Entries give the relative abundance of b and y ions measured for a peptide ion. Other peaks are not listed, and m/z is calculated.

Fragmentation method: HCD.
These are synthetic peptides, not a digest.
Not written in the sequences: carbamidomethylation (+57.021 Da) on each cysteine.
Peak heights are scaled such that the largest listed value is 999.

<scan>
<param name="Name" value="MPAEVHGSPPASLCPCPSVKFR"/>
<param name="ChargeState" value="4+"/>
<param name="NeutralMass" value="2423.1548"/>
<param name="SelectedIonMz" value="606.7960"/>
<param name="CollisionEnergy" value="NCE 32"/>
<peakList>
  <Peak peak_mz="175.119" ab="92" ion="y(1)"/>
  <Peak peak_mz="229.101" ab="27" ion="b(2)"/>
  <Peak peak_mz="300.138" ab="18" ion="b(3)"/>
  <Peak peak_mz="322.187" ab="55" ion="y(2)"/>
  <Peak peak_mz="333.157" ab="39" ion="b(6)²⁺"/>
  <Peak peak_mz="361.668" ab="36" ion="b(7)²⁺"/>
  <Peak peak_mz="367.221" ab="187" ion="y(6)²⁺"/>
  <Peak peak_mz="384.188" ab="15" ion="y(9)³⁺"/>
  <Peak peak_mz="405.184" ab="127" ion="b(8)²⁺"/>
  <Peak peak_mz="429.180" ab="38" ion="b(4)"/>
  <Peak peak_mz="447.237" ab="92" ion="y(7)²⁺"/>
  <Peak peak_mz="450.282" ab="84" ion="y(3)"/>
  <Peak peak_mz="453.711" ab="62" ion="b(9)²⁺"/>
  <Peak peak_mz="495.763" ab="490" ion="y(8)²⁺"/>
  <Peak peak_mz="502.237" ab="27" ion="b(10)²⁺"/>
  <Peak peak_mz="506.923" ab="66" ion="y(13)³⁺"/>
  <Peak peak_mz="528.249" ab="39" ion="b(5)"/>
  <Peak peak_mz="537.755" ab="84" ion="b(11)²⁺"/>
  <Peak peak_mz="539.274" ab="396" ion="y(14)³⁺"/>
  <Peak peak_mz="549.351" ab="34" ion="y(4)"/>
  <Peak peak_mz="575.778" ab="330" ion="y(9)²⁺"/>
  <Peak peak_mz="581.271" ab="170" ion="b(12)²⁺"/>
  <Peak peak_mz="632.320" ab="36" ion="y(10)²⁺"/>
  <Peak peak_mz="636.383" ab="70" ion="y(5)"/>
  <Peak peak_mz="637.814" ab="34" ion="b(13)²⁺"/>
  <Peak peak_mz="665.308" ab="38" ion="b(6)"/>
  <Peak peak_mz="675.836" ab="102" ion="y(11)²⁺"/>
  <Peak peak_mz="711.355" ab="108" ion="y(12)²⁺"/>
  <Peak peak_mz="717.829" ab="21" ion="b(14)²⁺"/>
  <Peak peak_mz="722.329" ab="27" ion="b(7)"/>
  <Peak peak_mz="732.694" ab="44" ion="y(20)³⁺"/>
  <Peak peak_mz="733.436" ab="996" ion="y(6)"/>
  <Peak peak_mz="759.881" ab="276" ion="y(13)²⁺"/>
  <Peak peak_mz="765.045" ab="118" ion="y(21)³⁺"/>
  <Peak peak_mz="808.408" ab="351" ion="y(14)²⁺"/>
  <Peak peak_mz="809.361" ab="305" ion="b(8)"/>
  <Peak peak_mz="880.435" ab="56" ion="y(16)²⁺"/>
  <Peak peak_mz="893.466" ab="114" ion="y(7)"/>
  <Peak peak_mz="948.964" ab="46" ion="y(17)²⁺"/>
  <Peak peak_mz="990.519" ab="999" ion="y(8)"/>
  <Peak peak_mz="1150.550" ab="160" ion="y(9)"/>
  <Peak peak_mz="1161.536" ab="40" ion="b(12)"/>
  <Peak peak_mz="1263.634" ab="25" ion="y(10)"/>
  <Peak peak_mz="1274.620" ab="25" ion="b(13)"/>
</peakList>
</scan>

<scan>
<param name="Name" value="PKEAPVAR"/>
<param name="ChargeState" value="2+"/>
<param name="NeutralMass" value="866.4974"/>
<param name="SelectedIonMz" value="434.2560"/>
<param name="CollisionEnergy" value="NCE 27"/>
<peakList>
  <Peak peak_mz="175.119" ab="44" ion="y(1)"/>
  <Peak peak_mz="226.155" ab="108" ion="b(2)"/>
  <Peak peak_mz="321.682" ab="108" ion="y(6)²⁺"/>
  <Peak peak_mz="385.730" ab="104" ion="y(7)²⁺"/>
  <Peak peak_mz="442.277" ab="80" ion="y(4)"/>
  <Peak peak_mz="513.314" ab="117" ion="y(5)"/>
  <Peak peak_mz="642.357" ab="999" ion="y(6)"/>
  <Peak peak_mz="770.452" ab="77" ion="y(7)"/>
</peakList>
</scan>

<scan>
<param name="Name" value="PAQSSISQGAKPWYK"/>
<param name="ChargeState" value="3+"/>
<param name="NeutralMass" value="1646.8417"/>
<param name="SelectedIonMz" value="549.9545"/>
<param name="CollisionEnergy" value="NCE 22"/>
<peakList>
  <Peak peak_mz="147.113" ab="130" ion="y(1)"/>
  <Peak peak_mz="169.097" ab="431" ion="b(2)"/>
  <Peak peak_mz="297.156" ab="251" ion="b(3)"/>
  <Peak peak_mz="297.158" ab="251" ion="y(4)²⁺"/>
  <Peak peak_mz="310.176" ab="29" ion="y(2)"/>
  <Peak peak_mz="384.188" ab="50" ion="b(4)"/>
  <Peak peak_mz="425.235" ab="29" ion="y(7)²⁺"/>
  <Peak peak_mz="489.264" ab="47" ion="y(8)²⁺"/>
  <Peak peak_mz="496.255" ab="30" ion="y(3)"/>
  <Peak peak_mz="528.278" ab="296" ion="b(11)²⁺"/>
  <Peak peak_mz="532.780" ab="117" ion="y(9)²⁺"/>
  <Peak peak_mz="584.304" ab="70" ion="b(6)"/>
  <Peak peak_mz="589.322" ab="92" ion="y(10)²⁺"/>
  <Peak peak_mz="593.308" ab="116" ion="y(4)"/>
  <Peak peak_mz="632.838" ab="143" ion="y(11)²⁺"/>
  <Peak peak_mz="671.336" ab="37" ion="b(7)"/>
  <Peak peak_mz="676.354" ab="579" ion="y(12)²⁺"/>
  <Peak peak_mz="740.383" ab="999" ion="y(13)²⁺"/>
  <Peak peak_mz="751.375" ab="47" ion="b(14)²⁺"/>
  <Peak peak_mz="775.902" ab="564" ion="y(14)²⁺"/>
  <Peak peak_mz="849.462" ab="89" ion="y(7)"/>
  <Peak peak_mz="856.416" ab="36" ion="b(9)"/>
</peakList>
</scan>

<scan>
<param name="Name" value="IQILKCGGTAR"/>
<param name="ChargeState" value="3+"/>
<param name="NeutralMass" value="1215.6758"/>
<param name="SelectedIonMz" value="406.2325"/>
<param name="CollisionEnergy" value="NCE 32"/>
<peakList>
  <Peak peak_mz="175.119" ab="149" ion="y(1)"/>
  <Peak peak_mz="242.150" ab="237" ion="b(2)"/>
  <Peak peak_mz="246.156" ab="27" ion="y(2)"/>
  <Peak peak_mz="311.142" ab="25" ion="y(6)²⁺"/>
  <Peak peak_mz="347.204" ab="27" ion="y(3)"/>
  <Peak peak_mz="355.234" ab="26" ion="b(3)"/>
  <Peak peak_mz="375.190" ab="349" ion="y(7)²⁺"/>
  <Peak peak_mz="404.225" ab="74" ion="y(4)"/>
  <Peak peak_mz="431.732" ab="159" ion="y(8)²⁺"/>
  <Peak peak_mz="461.247" ab="400" ion="y(5)"/>
  <Peak peak_mz="488.274" ab="66" ion="y(9)²⁺"/>
  <Peak peak_mz="552.303" ab="31" ion="y(10)²⁺"/>
  <Peak peak_mz="621.277" ab="999" ion="y(6)"/>
  <Peak peak_mz="749.372" ab="415" ion="y(7)"/>
  <Peak peak_mz="862.456" ab="210" ion="y(8)"/>
  <Peak peak_mz="975.540" ab="8" ion="y(9)"/>
</peakList>
</scan>

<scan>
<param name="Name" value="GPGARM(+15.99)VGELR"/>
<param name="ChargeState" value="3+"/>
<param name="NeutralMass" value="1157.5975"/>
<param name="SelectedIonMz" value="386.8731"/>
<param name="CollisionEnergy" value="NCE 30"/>
<peakList>
  <Peak peak_mz="155.081" ab="137" ion="b(2)"/>
  <Peak peak_mz="175.119" ab="135" ion="y(1)"/>
  <Peak peak_mz="209.126" ab="2" ion="y(3)²⁺"/>
  <Peak peak_mz="212.103" ab="24" ion="b(3)"/>
  <Peak peak_mz="220.124" ab="3" ion="b(5)²⁺"/>
  <Peak peak_mz="283.140" ab="3" ion="b(4)"/>
  <Peak peak_mz="288.203" ab="395" ion="y(2)"/>
  <Peak peak_mz="293.642" ab="5" ion="b(6)²⁺"/>
  <Peak peak_mz="343.176" ab="9" ion="b(7)²⁺"/>
  <Peak peak_mz="417.246" ab="38" ion="y(3)"/>
  <Peak peak_mz="438.740" ab="17" ion="y(7)²⁺"/>
  <Peak peak_mz="474.258" ab="277" ion="y(8)²⁺"/>
  <Peak peak_mz="474.267" ab="277" ion="y(4)"/>
  <Peak peak_mz="502.769" ab="999" ion="y(9)²⁺"/>
  <Peak peak_mz="551.295" ab="33" ion="y(10)²⁺"/>
  <Peak peak_mz="573.336" ab="53" ion="y(5)"/>
  <Peak peak_mz="586.277" ab="10" ion="b(6)"/>
  <Peak peak_mz="720.371" ab="16" ion="y(6)"/>
</peakList>
</scan>

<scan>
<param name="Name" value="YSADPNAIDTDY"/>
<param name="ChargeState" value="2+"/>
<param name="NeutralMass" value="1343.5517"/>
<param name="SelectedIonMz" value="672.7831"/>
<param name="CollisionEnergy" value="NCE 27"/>
<peakList>
  <Peak peak_mz="182.081" ab="999" ion="y(1)"/>
  <Peak peak_mz="251.103" ab="253" ion="b(2)"/>
  <Peak peak_mz="297.108" ab="392" ion="y(2)"/>
  <Peak peak_mz="398.156" ab="122" ion="y(3)"/>
  <Peak peak_mz="437.167" ab="179" ion="b(4)"/>
  <Peak peak_mz="513.183" ab="44" ion="y(4)"/>
  <Peak peak_mz="626.267" ab="80" ion="y(5)"/>
  <Peak peak_mz="719.299" ab="354" ion="b(7)"/>
  <Peak peak_mz="832.384" ab="286" ion="b(8)"/>
  <Peak peak_mz="947.411" ab="80" ion="b(9)"/>
</peakList>
</scan>

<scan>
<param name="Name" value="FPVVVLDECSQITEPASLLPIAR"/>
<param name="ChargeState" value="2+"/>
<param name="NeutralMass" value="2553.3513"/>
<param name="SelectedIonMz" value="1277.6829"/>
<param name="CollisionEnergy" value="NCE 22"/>
<peakList>
  <Peak peak_mz="175.119" ab="102" ion="y(1)"/>
  <Peak peak_mz="246.156" ab="61" ion="y(2)"/>
  <Peak peak_mz="456.293" ab="589" ion="y(4)"/>
  <Peak peak_mz="542.334" ab="110" ion="b(5)"/>
  <Peak peak_mz="569.377" ab="139" ion="y(5)"/>
  <Peak peak_mz="655.418" ab="47" ion="b(6)"/>
  <Peak peak_mz="769.493" ab="35" ion="y(7)"/>
  <Peak peak_mz="770.445" ab="60" ion="b(7)"/>
  <Peak peak_mz="899.487" ab="52" ion="b(8)"/>
  <Peak peak_mz="937.583" ab="999" ion="y(9)"/>
  <Peak peak_mz="1066.625" ab="163" ion="y(10)"/>
  <Peak peak_mz="1146.550" ab="36" ion="b(10)"/>
  <Peak peak_mz="1167.673" ab="406" ion="y(11)"/>
  <Peak peak_mz="1274.609" ab="143" ion="b(11)"/>
  <Peak peak_mz="1280.757" ab="150" ion="y(12)"/>
  <Peak peak_mz="1387.693" ab="243" ion="b(12)"/>
  <Peak peak_mz="1488.740" ab="119" ion="b(13)"/>
  <Peak peak_mz="1495.848" ab="54" ion="y(14)"/>
  <Peak peak_mz="1617.783" ab="491" ion="b(14)"/>
  <Peak peak_mz="1655.879" ab="57" ion="y(15)"/>
  <Peak peak_mz="1785.873" ab="44" ion="b(16)"/>
  <Peak peak_mz="1899.948" ab="63" ion="y(17)"/>
  <Peak peak_mz="1985.989" ab="40" ion="b(18)"/>
</peakList>
</scan>

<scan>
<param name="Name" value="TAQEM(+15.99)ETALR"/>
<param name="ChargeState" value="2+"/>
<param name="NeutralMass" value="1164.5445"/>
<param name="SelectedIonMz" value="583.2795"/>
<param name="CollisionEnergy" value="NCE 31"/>
<peakList>
  <Peak peak_mz="173.092" ab="544" ion="b(2)"/>
  <Peak peak_mz="175.119" ab="387" ion="y(1)"/>
  <Peak peak_mz="288.203" ab="188" ion="y(2)"/>
  <Peak peak_mz="301.151" ab="222" ion="b(3)"/>
  <Peak peak_mz="359.240" ab="454" ion="y(3)"/>
  <Peak peak_mz="368.687" ab="123" ion="y(6)²⁺"/>
  <Peak peak_mz="460.288" ab="365" ion="y(4)"/>
  <Peak peak_mz="497.237" ab="543" ion="y(8)²⁺"/>
  <Peak peak_mz="532.756" ab="303" ion="y(9)²⁺"/>
  <Peak peak_mz="589.330" ab="429" ion="y(5)"/>
  <Peak peak_mz="736.366" ab="676" ion="y(6)"/>
  <Peak peak_mz="865.408" ab="999" ion="y(7)"/>
  <Peak peak_mz="993.467" ab="600" ion="y(8)"/>
</peakList>
</scan>

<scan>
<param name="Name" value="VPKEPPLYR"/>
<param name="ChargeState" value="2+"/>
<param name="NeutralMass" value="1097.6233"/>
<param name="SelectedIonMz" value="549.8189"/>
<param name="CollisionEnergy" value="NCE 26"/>
<peakList>
  <Peak peak_mz="175.119" ab="33" ion="y(1)"/>
  <Peak peak_mz="197.128" ab="89" ion="b(2)"/>
  <Peak peak_mz="323.190" ab="43" ion="y(5)²⁺"/>
  <Peak peak_mz="325.223" ab="82" ion="b(3)"/>
  <Peak peak_mz="451.758" ab="244" ion="y(7)²⁺"/>
  <Peak peak_mz="454.266" ab="253" ion="b(4)"/>
  <Peak peak_mz="500.285" ab="999" ion="y(8)²⁺"/>
  <Peak peak_mz="548.319" ab="28" ion="y(4)"/>
  <Peak peak_mz="645.372" ab="716" ion="y(5)"/>
  <Peak peak_mz="774.414" ab="291" ion="y(6)"/>
  <Peak peak_mz="902.509" ab="217" ion="y(7)"/>
  <Peak peak_mz="924.519" ab="16" ion="b(8)"/>
  <Peak peak_mz="999.562" ab="47" ion="y(8)"/>
</peakList>
</scan>